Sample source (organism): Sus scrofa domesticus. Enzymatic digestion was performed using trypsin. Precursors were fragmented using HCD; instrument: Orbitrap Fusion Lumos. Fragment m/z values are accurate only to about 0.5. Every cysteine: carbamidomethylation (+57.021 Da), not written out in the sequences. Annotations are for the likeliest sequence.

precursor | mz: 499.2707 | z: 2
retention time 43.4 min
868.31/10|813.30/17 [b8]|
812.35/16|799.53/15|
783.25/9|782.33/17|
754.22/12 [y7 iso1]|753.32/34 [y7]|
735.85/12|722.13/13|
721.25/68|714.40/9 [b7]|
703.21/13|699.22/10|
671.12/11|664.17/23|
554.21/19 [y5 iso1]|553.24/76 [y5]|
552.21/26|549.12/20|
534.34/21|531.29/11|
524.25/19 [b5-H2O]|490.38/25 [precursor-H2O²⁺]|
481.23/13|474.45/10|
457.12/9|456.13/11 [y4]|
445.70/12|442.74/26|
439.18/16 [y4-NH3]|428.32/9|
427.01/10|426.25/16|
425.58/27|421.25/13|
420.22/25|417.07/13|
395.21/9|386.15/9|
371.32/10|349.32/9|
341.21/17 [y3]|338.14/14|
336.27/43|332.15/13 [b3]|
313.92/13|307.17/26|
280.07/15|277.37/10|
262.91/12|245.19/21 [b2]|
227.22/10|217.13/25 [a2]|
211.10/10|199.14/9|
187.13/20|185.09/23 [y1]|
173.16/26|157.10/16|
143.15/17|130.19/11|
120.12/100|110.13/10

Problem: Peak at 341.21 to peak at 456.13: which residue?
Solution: Here the gap is 114.92, a match for aspartate (D) with its residue mass of 115.03.

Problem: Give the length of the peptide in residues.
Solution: Residue count: 9.

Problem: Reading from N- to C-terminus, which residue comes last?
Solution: R (arginine).

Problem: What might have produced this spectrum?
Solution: FPSLPDGVR(+10.01)
Certainty: near certain
Alternative assignments: none in contention

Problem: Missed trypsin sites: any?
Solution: Zero.